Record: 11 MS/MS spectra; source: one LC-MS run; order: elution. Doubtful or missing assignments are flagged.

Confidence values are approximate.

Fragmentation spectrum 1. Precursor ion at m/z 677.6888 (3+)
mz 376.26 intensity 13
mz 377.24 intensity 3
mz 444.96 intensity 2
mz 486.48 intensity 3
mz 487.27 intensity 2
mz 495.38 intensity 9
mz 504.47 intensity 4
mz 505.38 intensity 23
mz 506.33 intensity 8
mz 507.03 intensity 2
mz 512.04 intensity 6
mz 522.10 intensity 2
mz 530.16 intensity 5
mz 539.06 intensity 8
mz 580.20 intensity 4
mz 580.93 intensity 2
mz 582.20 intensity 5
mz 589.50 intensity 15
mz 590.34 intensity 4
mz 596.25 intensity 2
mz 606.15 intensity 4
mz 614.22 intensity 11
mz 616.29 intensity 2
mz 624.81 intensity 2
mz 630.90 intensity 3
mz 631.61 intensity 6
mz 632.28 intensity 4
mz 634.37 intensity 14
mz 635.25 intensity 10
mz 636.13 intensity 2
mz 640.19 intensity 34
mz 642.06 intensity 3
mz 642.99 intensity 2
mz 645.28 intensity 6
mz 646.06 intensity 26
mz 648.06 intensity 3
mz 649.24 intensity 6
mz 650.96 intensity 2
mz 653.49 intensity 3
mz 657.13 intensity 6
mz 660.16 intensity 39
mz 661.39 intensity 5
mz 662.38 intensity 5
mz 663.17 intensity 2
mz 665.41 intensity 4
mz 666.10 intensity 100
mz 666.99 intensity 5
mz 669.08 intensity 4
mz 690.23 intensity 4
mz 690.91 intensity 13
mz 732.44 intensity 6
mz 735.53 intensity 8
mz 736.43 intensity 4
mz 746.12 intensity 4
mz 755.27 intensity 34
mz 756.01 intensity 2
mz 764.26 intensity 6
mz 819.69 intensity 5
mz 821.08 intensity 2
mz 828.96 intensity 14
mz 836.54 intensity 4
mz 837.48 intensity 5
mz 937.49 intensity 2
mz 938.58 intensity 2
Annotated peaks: b(12)-18(2+) (640.19), y(2) (505.38), b(11)-18(2+) (589.50), y(3) (634.37), y(1) (376.26), b(9)-18(2+) (495.38), y(4) (735.53), y(2) 13C (506.33), b(6) (732.44), y(5) (836.54), y(4) 13C (736.43), y(1) 13C (377.24), y(6) (937.49)
Top candidate: (tmt)-TSTAAASSTSTTTEEK(tmt)
Reliability: fairly confident
Matched intensity: 26% | Organism: Homo sapiens

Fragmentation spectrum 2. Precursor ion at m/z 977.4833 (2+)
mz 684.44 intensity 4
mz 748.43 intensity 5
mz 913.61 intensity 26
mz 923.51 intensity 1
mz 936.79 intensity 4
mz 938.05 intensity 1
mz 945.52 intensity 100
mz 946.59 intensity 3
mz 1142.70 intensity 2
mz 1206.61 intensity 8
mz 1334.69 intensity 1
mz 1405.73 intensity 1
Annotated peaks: y(11) (1206.61), b(5) (748.43), y(13) (1405.73)
Top candidate: (tmt)-M(ox)TAAQPSETTVGNM(ox)VR
Reliability: tentative

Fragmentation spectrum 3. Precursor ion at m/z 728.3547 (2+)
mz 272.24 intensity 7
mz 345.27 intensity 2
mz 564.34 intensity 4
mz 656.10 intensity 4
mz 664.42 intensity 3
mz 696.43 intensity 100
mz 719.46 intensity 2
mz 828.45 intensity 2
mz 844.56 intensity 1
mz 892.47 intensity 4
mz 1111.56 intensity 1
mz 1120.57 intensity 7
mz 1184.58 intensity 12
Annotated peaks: b(8) (1184.58), y(2) (272.24), y(4) (564.34), b(6) (892.47), precursor-18(2+) (719.46), b(1) (345.27), y(9) (1111.56)
Top candidate: (tmt)-DM(ox)GITEYEPR
Reliability: fairly confident
Matched intensity: 22%

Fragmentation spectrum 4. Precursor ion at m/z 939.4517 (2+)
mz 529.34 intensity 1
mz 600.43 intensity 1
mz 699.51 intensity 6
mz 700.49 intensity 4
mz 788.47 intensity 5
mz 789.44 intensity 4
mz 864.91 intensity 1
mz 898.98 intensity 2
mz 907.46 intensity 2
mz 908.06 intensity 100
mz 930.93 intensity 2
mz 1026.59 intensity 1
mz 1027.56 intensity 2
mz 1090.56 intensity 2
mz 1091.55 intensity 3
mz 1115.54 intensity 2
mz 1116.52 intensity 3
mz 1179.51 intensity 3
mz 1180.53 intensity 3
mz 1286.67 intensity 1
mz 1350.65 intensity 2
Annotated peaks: y(7) (699.51), b(5) (788.47), b(8) (1179.51), y(5) (529.34), y(6) (600.43)
Top candidate: (tmt)-EGAWDM(ox)EDVAPTGVR
Reliability: fairly confident
Matched intensity: 11% | Organism: Homo sapiens

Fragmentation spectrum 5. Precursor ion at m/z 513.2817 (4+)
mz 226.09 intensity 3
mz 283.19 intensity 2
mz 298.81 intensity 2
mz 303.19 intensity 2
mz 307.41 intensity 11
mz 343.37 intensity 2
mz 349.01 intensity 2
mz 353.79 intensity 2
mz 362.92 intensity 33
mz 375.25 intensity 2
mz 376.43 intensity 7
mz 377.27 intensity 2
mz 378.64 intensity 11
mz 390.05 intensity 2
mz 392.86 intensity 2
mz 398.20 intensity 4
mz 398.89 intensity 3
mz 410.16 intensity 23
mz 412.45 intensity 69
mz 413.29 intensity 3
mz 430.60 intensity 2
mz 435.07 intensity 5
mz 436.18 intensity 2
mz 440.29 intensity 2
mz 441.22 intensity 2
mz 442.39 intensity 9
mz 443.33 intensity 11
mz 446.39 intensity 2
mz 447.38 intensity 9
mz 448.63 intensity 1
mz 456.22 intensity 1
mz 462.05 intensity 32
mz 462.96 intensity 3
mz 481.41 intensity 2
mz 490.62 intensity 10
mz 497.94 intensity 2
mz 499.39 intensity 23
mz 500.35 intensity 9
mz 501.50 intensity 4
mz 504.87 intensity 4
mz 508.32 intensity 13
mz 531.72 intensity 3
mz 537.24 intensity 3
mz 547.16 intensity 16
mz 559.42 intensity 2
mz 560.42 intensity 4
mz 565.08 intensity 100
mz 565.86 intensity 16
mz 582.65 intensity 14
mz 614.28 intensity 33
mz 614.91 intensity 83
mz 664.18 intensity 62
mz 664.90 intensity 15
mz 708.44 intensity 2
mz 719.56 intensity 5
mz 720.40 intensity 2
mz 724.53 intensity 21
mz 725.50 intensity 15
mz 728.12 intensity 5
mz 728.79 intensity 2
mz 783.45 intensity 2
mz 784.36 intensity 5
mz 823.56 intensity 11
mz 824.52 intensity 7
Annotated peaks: y(8)(2+) (565.08), b(6)(2+) (412.45), y(10)(2+) (664.18), y(9)(2+) (614.28), b(5)(2+) (362.92), b(7)(2+) (462.05), b(3) (499.39), y(9)(3+) (410.16), b(5) (724.53), y(7)(2+) (508.32), y(10)(3+) (443.33), b(6) (823.56), b(2) (442.39), b(3) 13C (500.35), b(6) 13C (824.52), y(11)(2+) (728.12), y(3) (440.29)
Top candidate: (tmt)-IVGPQVVIFC(cam)MHHQR
Reliability: confident
Matched intensity: 61% | Organism: Homo sapiens

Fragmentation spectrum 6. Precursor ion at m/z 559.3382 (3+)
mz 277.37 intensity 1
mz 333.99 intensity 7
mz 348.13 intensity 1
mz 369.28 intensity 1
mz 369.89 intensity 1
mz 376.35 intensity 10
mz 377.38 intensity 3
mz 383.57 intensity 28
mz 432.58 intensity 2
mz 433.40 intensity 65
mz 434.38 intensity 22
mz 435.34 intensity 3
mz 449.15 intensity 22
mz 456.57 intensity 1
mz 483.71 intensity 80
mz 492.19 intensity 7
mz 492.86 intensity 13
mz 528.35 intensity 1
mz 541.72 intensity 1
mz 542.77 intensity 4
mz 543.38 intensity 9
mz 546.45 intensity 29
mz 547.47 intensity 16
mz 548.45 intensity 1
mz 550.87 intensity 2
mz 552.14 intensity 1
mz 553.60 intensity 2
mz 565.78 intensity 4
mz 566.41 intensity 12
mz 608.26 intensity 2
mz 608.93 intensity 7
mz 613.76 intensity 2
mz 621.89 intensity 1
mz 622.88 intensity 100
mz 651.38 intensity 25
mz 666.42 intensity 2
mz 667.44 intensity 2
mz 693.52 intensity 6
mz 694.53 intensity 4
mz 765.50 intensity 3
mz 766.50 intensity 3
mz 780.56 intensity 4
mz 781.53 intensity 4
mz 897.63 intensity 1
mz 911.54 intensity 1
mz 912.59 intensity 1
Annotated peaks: y(2) (433.40), y(3) (546.45), b(5)(2+) (383.57), b(6)(2+) (449.15), y(2) 13C (434.38), y(1) (376.35), b(4)(2+) (333.99), y(4) (693.52), b(8)(2+) (565.78), y(5) (780.56), b(5) (765.50), y(1) 13C (377.38), b(4) (666.42), y(6) (911.54)
Top candidate: (tmt)-SHVLVMSFIGK(tmt)
Reliability: confident
Matched intensity: 40% | Organism: Homo sapiens

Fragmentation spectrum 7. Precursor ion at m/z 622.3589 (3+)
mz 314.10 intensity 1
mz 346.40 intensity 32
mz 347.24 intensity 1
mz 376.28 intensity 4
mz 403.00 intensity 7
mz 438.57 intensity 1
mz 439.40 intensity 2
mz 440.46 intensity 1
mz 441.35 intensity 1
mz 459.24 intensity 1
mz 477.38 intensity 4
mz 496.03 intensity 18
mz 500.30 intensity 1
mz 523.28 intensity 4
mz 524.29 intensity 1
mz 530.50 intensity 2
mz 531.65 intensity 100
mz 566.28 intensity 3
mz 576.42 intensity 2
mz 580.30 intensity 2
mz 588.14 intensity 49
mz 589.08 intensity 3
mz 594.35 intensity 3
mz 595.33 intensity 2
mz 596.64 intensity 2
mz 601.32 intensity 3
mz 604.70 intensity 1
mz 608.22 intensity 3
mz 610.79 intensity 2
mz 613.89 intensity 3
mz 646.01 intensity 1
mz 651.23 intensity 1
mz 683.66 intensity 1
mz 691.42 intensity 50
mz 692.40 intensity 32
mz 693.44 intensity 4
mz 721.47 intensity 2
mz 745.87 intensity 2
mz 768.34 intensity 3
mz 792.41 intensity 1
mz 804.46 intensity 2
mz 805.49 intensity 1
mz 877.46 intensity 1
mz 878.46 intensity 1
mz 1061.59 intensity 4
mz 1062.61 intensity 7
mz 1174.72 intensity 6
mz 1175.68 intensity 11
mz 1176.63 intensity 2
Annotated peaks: b(7)(2+) (531.65), y(4) (691.42), b(8)(2+) (588.14), y(4)(2+) (346.40), b(6)(2+) (496.03), y(5)(2+) (403.00), b(8) (1174.72), b(7) (1061.59), y(2) (523.28), y(1) (376.28), y(3) (594.35), b(11)(2+) (745.87), y(2) 13C (524.29)
Top candidate: (tmt)-NYQLELALPAM(ox)K(tmt)
Reliability: confident
Matched intensity: 71% | Organism: Homo sapiens

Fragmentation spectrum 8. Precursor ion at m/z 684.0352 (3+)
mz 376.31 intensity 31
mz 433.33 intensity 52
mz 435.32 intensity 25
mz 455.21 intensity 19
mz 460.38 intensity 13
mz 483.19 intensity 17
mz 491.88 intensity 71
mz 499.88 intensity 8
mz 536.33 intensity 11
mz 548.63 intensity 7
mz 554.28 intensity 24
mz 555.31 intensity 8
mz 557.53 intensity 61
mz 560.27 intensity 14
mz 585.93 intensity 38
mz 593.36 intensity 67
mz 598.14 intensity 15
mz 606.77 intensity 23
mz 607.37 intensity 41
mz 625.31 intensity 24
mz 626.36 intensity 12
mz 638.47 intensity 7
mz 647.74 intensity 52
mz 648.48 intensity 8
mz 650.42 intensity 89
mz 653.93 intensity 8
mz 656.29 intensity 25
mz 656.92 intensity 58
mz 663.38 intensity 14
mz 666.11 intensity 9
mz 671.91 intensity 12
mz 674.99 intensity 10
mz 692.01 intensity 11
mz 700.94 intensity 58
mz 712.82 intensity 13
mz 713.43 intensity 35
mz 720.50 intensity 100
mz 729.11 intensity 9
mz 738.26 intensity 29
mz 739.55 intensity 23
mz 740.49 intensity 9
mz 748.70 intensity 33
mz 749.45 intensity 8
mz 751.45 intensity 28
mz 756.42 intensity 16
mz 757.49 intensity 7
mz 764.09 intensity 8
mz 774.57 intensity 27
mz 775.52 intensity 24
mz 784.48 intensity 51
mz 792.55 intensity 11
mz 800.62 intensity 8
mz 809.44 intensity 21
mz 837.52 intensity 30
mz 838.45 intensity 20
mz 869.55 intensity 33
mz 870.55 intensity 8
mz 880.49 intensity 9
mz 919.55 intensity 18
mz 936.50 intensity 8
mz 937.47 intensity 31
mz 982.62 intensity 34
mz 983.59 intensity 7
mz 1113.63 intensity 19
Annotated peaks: b(12)-18(2+) (720.50), y(4) (650.42), b(7)(2+) (491.88), y(3) (593.36), b(8)(2+) (557.53), b(11)(2+) (700.94), y(2) (433.33), y(10)(2+) (647.74), b(9)(2+) (585.93), b(7) (982.62), b(6) (869.55), y(7) (937.47), y(1) (376.31), y(5) (751.45), b(13)(2+) (809.44), b(8) (1113.63), b(5) (756.42), b(3) (560.27), y(7)-18(2+) (460.38), b(11)-18(2+) (692.01), y(6) (880.49), b(13)-18(2+) (800.62), b(6) 13C (870.55), b(5) 13C (757.49), b(7) 13C (983.59)
Top candidate: (tmt)-C(cam)GIPVIIMGETGC(cam)GK(tmt)
Reliability: confident
Matched intensity: 54% | Organism: Homo sapiens

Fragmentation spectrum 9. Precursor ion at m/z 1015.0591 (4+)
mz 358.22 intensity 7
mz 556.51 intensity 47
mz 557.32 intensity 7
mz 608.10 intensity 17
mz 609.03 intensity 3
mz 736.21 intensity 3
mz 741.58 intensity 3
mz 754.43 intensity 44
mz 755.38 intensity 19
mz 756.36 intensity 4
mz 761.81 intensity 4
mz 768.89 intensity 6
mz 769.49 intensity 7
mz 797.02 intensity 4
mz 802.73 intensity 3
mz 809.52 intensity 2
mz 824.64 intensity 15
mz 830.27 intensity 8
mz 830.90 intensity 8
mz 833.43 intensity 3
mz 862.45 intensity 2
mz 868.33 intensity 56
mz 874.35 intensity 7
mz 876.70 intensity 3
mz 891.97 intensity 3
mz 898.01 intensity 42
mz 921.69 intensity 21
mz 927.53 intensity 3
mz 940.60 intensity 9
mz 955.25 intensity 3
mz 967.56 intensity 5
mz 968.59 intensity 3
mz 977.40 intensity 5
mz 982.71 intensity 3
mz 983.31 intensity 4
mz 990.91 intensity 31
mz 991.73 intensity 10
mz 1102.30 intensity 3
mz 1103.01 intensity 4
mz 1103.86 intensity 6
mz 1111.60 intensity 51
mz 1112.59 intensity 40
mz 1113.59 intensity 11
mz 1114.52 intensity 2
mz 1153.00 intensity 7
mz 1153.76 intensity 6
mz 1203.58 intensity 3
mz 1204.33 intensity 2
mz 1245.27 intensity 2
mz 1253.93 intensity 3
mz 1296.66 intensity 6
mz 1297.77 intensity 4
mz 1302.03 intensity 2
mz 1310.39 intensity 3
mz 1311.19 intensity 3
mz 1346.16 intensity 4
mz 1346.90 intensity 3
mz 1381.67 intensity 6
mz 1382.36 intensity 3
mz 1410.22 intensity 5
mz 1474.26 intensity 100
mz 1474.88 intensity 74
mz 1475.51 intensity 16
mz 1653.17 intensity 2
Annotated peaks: b(28)(2+) (1474.26), y(9) (1111.60), y(9)(2+) (556.51), y(6) (754.43), y(9) 13C (1112.59), y(19)(2+) or b(17)(2+) (990.91), y(6) 13C (755.38), b(8)(2+) (608.10), y(11) (1296.66), b(12)(2+) (797.02), y(11) 13C (1297.77), b(16)(2+) (955.25), b(23)(2+) (1253.93), b(24)(2+) (1310.39)
Top candidate: (tmt)-LTVDGAAK(tmt)PPLAASTGAPGAVTTLAAGQPPYPPQEQR
Reliability: confident
Matched intensity: 47% | Organism: Homo sapiens

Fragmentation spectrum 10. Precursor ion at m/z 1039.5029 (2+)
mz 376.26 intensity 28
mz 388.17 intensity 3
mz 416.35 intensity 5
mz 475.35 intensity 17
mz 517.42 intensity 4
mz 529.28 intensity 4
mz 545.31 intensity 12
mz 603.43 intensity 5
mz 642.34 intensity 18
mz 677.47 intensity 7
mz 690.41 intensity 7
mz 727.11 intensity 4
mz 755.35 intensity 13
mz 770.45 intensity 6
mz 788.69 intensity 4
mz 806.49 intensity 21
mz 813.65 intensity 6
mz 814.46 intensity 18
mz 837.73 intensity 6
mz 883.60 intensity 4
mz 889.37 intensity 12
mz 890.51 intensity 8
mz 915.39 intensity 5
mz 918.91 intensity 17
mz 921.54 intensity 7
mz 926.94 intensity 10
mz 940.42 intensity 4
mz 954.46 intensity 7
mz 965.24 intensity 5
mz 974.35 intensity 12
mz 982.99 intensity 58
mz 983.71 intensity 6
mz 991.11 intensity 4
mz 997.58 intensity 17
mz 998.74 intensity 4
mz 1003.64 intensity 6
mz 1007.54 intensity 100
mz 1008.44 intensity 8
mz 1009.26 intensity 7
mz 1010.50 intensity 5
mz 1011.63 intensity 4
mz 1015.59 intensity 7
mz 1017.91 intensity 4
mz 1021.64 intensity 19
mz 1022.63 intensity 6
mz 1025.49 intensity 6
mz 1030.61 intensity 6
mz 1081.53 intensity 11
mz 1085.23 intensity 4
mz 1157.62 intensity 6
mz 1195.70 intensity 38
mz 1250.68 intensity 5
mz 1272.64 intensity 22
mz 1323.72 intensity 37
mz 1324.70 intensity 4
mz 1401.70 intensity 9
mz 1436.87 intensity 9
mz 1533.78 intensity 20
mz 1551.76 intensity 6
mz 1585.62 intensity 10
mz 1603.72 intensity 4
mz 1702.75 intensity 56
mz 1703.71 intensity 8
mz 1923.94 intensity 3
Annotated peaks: b(9) (1272.64), y(6) (806.49), y(12) (1533.78), b(4) (642.34), b(3) (545.31), y(11) (1436.87), b(10) (1401.70), y(5) (677.47), y(7) (921.54), precursor-18(2+) (1030.61), b(8) (1157.62), y(10) (1250.68), b(6) (915.39), b(2) (416.35), a(3) (517.42), a(2) (388.17)
Top candidate: (tmt)-GEEPWSLEDEFLNQR
Reliability: confident
Matched intensity: 20% | Organism: Homo sapiens

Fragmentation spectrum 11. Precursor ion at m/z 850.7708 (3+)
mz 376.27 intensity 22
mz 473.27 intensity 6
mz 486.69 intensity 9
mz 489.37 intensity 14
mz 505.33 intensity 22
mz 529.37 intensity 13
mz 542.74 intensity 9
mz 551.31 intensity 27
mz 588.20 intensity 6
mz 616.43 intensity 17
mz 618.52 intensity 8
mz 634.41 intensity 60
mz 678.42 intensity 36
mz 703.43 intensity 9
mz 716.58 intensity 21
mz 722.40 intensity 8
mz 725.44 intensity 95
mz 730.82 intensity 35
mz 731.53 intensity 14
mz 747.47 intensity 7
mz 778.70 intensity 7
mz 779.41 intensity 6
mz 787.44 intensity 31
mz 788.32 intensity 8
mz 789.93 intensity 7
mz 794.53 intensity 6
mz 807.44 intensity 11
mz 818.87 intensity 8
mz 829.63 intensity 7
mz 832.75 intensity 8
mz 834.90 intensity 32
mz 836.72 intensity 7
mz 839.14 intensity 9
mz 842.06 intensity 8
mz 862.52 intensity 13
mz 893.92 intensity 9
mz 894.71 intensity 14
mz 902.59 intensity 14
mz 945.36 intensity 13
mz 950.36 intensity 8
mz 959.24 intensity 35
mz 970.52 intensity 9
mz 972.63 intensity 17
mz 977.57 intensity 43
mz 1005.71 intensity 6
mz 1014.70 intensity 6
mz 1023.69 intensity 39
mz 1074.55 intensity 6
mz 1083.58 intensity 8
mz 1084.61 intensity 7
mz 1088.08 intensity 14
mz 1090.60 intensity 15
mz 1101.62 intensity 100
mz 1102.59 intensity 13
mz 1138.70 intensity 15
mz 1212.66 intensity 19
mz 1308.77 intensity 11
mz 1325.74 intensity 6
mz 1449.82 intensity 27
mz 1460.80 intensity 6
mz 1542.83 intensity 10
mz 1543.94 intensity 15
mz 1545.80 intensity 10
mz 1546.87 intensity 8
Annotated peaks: b(8) (1101.62), y(10)(2+) (725.44), y(3) (634.41), y(6) (977.57), b(16)(2+) (1023.69), b(11)(2+) (730.82), b(15)(2+) (959.24), b(12)(2+) (787.44), y(10) (1449.82), b(8)(2+) (551.31), y(1) (376.27), y(2) (505.33), y(10)-18(2+) (716.58), b(7) (972.63), b(4) (616.43), y(7) (1090.60), b(17)(2+) (1088.08), b(14)(2+) (902.59), y(6)(2+) (489.37), b(8) 13C (1102.59), b(3) (529.37), y(5) (862.52), b(14)-18(2+) or b(14)-17(2+) (893.92), b(8)-18 (1083.58), y(11)(2+) (789.93), y(4) (747.47), b(11) (1460.80), b(16)-18(2+) (1014.70)
Top candidate: (tmt)-LSVSNNQEPDFIDDIEEK(tmt)
Reliability: confident
Matched intensity: 66% | Organism: Homo sapiens

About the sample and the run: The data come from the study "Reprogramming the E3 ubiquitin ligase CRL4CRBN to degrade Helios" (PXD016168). Organism: Homo sapiens. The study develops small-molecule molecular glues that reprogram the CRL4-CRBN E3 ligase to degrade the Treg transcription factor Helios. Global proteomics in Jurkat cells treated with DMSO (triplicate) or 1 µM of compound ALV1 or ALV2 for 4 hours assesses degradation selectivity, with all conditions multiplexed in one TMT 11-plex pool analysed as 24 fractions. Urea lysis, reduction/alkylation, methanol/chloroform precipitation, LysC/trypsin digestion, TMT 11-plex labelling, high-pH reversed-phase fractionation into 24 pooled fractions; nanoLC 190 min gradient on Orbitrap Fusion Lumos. Conditions of this sample: run type: fraction series; strain: Jurkat; material: cells; health: T-cell acute lymphoblastic leukemia cell line; time: 4 hours; tmt channels: vehicle (DMSO) x3, ALV1 1 µM, ALV2 1 µM; fraction: 8. The proteins underwent trypsin digestion. These are CID spectra acquired on Orbitrap Fusion Lumos. Fragment m/z values are accurate only to about 0.5.